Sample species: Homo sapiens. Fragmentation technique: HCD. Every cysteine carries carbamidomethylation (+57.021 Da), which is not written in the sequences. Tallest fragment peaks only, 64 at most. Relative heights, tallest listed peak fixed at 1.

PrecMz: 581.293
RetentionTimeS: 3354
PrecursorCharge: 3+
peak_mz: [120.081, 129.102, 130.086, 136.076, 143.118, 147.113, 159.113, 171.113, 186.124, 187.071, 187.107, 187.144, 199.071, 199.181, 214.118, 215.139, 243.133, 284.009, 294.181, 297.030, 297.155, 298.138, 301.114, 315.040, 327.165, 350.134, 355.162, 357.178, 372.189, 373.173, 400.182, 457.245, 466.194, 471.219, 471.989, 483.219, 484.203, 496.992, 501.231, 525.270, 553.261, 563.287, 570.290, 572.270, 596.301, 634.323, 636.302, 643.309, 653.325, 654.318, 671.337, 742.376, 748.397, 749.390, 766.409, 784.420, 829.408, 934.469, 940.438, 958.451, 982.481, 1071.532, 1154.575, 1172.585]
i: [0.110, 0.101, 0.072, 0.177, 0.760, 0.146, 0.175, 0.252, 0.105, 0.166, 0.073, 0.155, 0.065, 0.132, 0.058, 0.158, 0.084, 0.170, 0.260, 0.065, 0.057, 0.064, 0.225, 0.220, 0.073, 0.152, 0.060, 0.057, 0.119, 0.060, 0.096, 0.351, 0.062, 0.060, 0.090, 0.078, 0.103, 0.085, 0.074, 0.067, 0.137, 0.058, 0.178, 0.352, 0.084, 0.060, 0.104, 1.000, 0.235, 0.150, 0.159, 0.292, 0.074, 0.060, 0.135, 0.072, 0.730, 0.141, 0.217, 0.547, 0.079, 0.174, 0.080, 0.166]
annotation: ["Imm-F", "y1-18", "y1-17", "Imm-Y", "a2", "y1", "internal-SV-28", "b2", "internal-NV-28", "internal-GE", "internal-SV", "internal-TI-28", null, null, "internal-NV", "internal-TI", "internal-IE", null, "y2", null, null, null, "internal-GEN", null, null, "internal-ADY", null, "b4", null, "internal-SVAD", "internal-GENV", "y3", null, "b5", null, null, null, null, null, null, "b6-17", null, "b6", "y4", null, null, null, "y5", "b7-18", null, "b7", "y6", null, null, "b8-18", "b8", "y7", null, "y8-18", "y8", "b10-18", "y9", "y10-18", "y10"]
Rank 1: GLGENVTIESVADYFK
Assignment confidence: secure, 99%
Close rivals: none
Formula: C78H120N18O27
Theoretical neutral mass: 1740.8570 Da
Share of listed intensity explained: 78%
Source protein: RNA-binding protein FUS (FUS, P35637)
Protein positions: 291-306
Residues whose order the peaks leave open: G1-L2, G3-E4